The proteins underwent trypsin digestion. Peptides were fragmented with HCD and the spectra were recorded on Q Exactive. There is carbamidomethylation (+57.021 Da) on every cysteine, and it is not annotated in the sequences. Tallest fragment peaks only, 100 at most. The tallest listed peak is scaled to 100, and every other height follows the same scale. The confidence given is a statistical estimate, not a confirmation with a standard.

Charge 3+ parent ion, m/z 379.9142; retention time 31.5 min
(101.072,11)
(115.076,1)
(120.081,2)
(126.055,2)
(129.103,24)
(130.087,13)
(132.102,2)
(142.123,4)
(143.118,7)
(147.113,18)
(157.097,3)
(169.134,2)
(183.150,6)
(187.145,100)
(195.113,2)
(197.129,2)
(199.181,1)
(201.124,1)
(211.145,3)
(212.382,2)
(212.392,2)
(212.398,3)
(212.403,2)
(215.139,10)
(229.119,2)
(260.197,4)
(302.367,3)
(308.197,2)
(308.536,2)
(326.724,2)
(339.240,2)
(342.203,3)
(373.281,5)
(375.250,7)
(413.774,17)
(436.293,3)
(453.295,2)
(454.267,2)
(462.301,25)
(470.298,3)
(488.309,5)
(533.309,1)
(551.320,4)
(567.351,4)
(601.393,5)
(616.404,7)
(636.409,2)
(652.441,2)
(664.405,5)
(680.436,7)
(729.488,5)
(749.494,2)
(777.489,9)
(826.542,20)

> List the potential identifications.
TLPPIKDLIK [99%]

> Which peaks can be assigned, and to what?
129.103: y1-H2O, 130.087: y1-NH3, 147.113: y1, 183.150: int LP-CO, 187.145: y3(2+), 195.113: int PP, 197.129: b2-H2O, 201.124: int DL-CO, 211.145: int LP, 215.139: b2, 229.119: int DL, 260.197: y2, 308.197: int LPP, 308.536: y8(3+), 339.240: int PIK, 342.203: int DLI, 373.281: y3, 413.774: y7(2+), 436.293: int PPIK, 453.295: y8-H2O(2+), 454.267: int PIKD, 462.301: y8(2+), 470.298: y4-H2O, 488.309: y4, 551.320: int PPIKD, 567.351: int PIKDL, 616.404: y5, 664.405: int PPIKDL, 680.436: int PIKDLI, 729.488: y6, 826.542: y7